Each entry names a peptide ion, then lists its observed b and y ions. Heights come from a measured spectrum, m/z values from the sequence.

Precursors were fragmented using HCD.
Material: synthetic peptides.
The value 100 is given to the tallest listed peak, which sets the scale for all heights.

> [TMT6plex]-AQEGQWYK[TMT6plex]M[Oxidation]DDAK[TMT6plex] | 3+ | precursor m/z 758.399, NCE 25
447.313 <100> <y(2)>
558.308 <20> <b(3)>
562.340 <60> <y(3)>
725.398 <20> <b(8)++>
856.429 <60> <b(10)++>
858.445 <20> <y(10)++>
913.943 <100> <b(11)++>

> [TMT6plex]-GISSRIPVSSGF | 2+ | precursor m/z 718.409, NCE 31
166.086 <35> <y(1)>
223.108 <35> <y(2)>
287.192 <28> <b(1)>
310.140 <11> <y(3)>
397.172 <14> <y(4)>
400.276 <33> <b(2)>
422.266 <25> <b(6)++>
470.793 <16> <b(7)++>
487.308 <19> <b(3)>
520.327 <47> <b(8)++>
563.843 <51> <b(9)++>
574.340 <14> <b(4)>
593.293 <89> <y(6)>
607.359 <53> <b(10)++>
635.869 <100> <b(11)++>
706.377 <14> <y(7)>
730.441 <40> <b(5)>
843.525 <25> <b(6)>
949.510 <16> <y(9)>
1036.542 <61> <y(10)>
1039.646 <21> <b(8)>
1149.626 <26> <y(11)>

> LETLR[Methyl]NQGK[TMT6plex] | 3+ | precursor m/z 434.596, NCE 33
243.134 <10> <b(2)>
376.276 <3> <y(1)>
423.261 <6> <y(5)++>
433.297 <8> <y(2)>
479.803 <11> <y(6)++>
530.327 <100> <y(7)++>
561.356 <2> <y(3)>
594.849 <48> <y(8)++>
675.399 <4> <y(4)>

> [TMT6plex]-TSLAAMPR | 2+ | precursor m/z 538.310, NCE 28
175.119 <34> <y(1)>
272.172 <39> <y(2)>
331.218 <36> <b(1)>
403.212 <8> <y(3)>
418.250 <15> <b(2)>
474.249 <10> <y(4)>
531.334 <21> <b(3)>
545.286 <20> <y(5)>
602.371 <33> <b(4)>
658.370 <13> <y(6)>
673.408 <92> <b(5)>
745.403 <34> <y(7)>
804.449 <100> <b(6)>
901.501 <7> <b(7)>

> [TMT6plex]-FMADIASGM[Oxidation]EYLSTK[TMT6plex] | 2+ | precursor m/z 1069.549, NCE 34
376.276 <37> <y(1)>
377.239 <34> <b(1)>
477.323 <23> <y(2)>
508.279 <31> <b(2)>
564.355 <43> <y(3)>
579.316 <14> <b(3)>
677.440 <17> <y(4)>
694.343 <100> <b(4)>
807.427 <37> <b(5)>
840.503 <17> <y(5)>
878.464 <31> <b(6)>
965.496 <17> <b(7)>
969.545 <11> <y(6)>
1022.518 <9> <b(8)>
1260.634 <6> <y(9)>
1331.671 <9> <y(10)>
1444.755 <6> <y(11)>

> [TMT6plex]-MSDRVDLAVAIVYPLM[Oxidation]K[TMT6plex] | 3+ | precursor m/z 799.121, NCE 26
318.701 <2> <y(3)++>
360.189 <2> <b(4)++>
367.228 <28> <y(4)++>
376.276 <14> <y(1)>
448.759 <16> <y(5)++>
467.237 <24> <b(6)++>
523.311 <10> <y(2)>
523.779 <4> <b(7)++>
559.297 <12> <b(8)++>
563.270 <5> <b(3)>
608.831 <26> <b(9)++>
636.395 <6> <y(3)>
644.350 <90> <b(10)++>
700.892 <100> <b(11)++>
733.448 <62> <y(4)>
750.426 <87> <b(12)++>
831.958 <38> <b(13)++>
896.511 <22> <y(5)>
933.466 <2> <b(6)>
937.026 <2> <b(15)++>
995.580 <10> <y(6)>
1046.550 <2> <b(7)>
1108.664 <3> <y(7)>
1117.587 <3> <b(8)>
1179.701 <3> <y(8)>
1216.656 <5> <b(9)>
1287.693 <14> <b(10)>
1400.777 <10> <b(11)>
1499.845 <12> <b(12)>
1662.909 <7> <b(13)>

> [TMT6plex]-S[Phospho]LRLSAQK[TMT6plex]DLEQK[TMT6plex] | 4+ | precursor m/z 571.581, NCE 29
333.681 <100> <b(3)++>
376.276 <34> <y(1)>
390.223 <11> <b(4)++>
397.169 <35> <b(1)>
433.739 <8> <b(5)++>
474.946 <9> <b(8)+++>
504.334 <24> <y(2)>
513.288 <73> <b(9)+++>
550.983 <19> <b(10)+++>
592.024 <17> <y(11)+++>
593.997 <22> <b(11)+++>
609.877 <8> <y(6)++>
629.719 <84> <y(12)+++>
633.377 <14> <y(3)>
636.683 <7> <b(12)+++>
673.906 <15> <y(7)++>
746.461 <33> <y(4)>
752.940 <28> <y(9)++>
809.482 <57> <y(10)++>
861.488 <5> <y(5)>

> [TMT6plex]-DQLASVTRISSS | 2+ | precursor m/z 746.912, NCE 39
106.050 <3> <y(1)>
193.082 <12> <y(2)>
280.114 <3> <y(3)>
345.197 <100> <b(1)>
393.198 <1> <y(4)>
473.256 <65> <b(2)>
549.299 <6> <y(5)>
550.817 <22> <b(8)++>
586.340 <43> <b(3)>
607.359 <2> <b(9)++>
650.347 <6> <y(6)>
650.875 <4> <b(10)++>
657.377 <39> <b(4)>
694.391 <6> <b(11)++>
744.409 <43> <b(5)>
749.415 <6> <y(7)>
836.447 <9> <y(8)>
843.477 <14> <b(6)>
907.484 <14> <y(9)>
944.525 <6> <b(7)>
1020.568 <7> <y(10)>
1148.627 <24> <y(11)>

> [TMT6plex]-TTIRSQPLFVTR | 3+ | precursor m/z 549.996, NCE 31
175.119 <95> <y(1)>
276.167 <8> <y(2)>
331.218 <11> <b(1)>
351.229 <36> <b(4)++>
366.724 <31> <y(6)++>
375.235 <9> <y(3)>
394.745 <16> <b(5)++>
432.266 <21> <b(2)>
458.774 <36> <b(6)++>
507.301 <9> <b(7)++>
522.303 <38> <y(4)>
545.350 <27> <b(3)>
563.843 <36> <b(8)++>
635.388 <15> <y(5)>
637.377 <100> <b(9)++>
659.385 <16> <y(11)++>
686.911 <79> <b(10)++>
732.440 <92> <y(6)>
737.435 <72> <b(11)++>
788.483 <5> <b(5)>
860.499 <7> <y(7)>
947.531 <20> <y(8)>

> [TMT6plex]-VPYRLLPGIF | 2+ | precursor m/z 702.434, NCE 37
166.086 <4> <y(1)>
279.170 <4> <y(2)>
329.239 <44> <b(1)>
429.774 <4> <b(5)++>
433.245 <14> <y(4)>
486.316 <12> <b(6)++>
534.842 <3> <b(7)++>
546.329 <2> <y(5)>
563.353 <20> <b(8)++>
589.355 <3> <b(3)>
619.895 <13> <b(9)++>
745.456 <2> <b(4)>
815.514 <2> <y(7)>
858.540 <3> <b(5)>
971.624 <7> <b(6)>
978.577 <2> <y(8)>
1075.630 <100> <y(9)>
1125.698 <7> <b(8)>
1238.782 <1> <b(9)>